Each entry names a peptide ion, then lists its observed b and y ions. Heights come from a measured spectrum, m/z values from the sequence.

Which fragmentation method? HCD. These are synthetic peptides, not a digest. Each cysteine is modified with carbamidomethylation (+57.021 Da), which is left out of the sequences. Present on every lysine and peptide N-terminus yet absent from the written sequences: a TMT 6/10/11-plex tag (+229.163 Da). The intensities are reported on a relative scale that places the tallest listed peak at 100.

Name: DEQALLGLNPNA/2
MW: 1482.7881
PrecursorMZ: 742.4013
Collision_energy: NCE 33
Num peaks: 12
204.098 19 y2
301.151 100 y3
345.197 7 b1
415.194 9 y4
474.240 9 b2
602.298 18 b3
673.335 64 b4
786.419 75 b5
899.504 42 b6
956.525 64 b7
1069.609 22 b8
1183.652 30 b9

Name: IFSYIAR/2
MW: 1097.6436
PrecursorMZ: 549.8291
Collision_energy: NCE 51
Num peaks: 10
175.119 100 y1
246.156 11 y2
343.254 61 b1
359.240 4 y3
490.323 60 b2
522.303 5 y4
577.355 69 b3
609.336 5 y5
740.418 8 b4
756.404 6 y6

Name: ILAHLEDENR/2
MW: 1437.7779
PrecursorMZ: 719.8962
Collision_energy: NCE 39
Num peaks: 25
175.119 54 y1
289.162 84 y2
343.254 100 b1
389.263 9 b5^2
418.204 100 y3
453.784 10 b6^2
456.338 80 b2
456.712 6 y7^2
492.231 2 y8^2
511.298 28 b7^2
527.375 93 b3
533.231 30 y4
575.819 8 b8^2
632.840 5 b9^2
662.274 15 y5
664.434 47 b4
775.358 22 y6
777.518 14 b5
906.561 9 b6
912.417 30 y7
983.454 34 y8
1021.588 20 b7
1096.538 49 y9
1150.631 5 b8
1264.673 11 b9

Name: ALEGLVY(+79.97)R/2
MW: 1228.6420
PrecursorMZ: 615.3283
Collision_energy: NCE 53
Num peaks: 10
175.119 100 y1
301.207 98 b1
414.291 47 b2
418.149 17 y2
517.217 7 y3
543.334 55 b3
600.355 98 b4
630.301 4 y4
687.323 16 y5
713.440 12 b5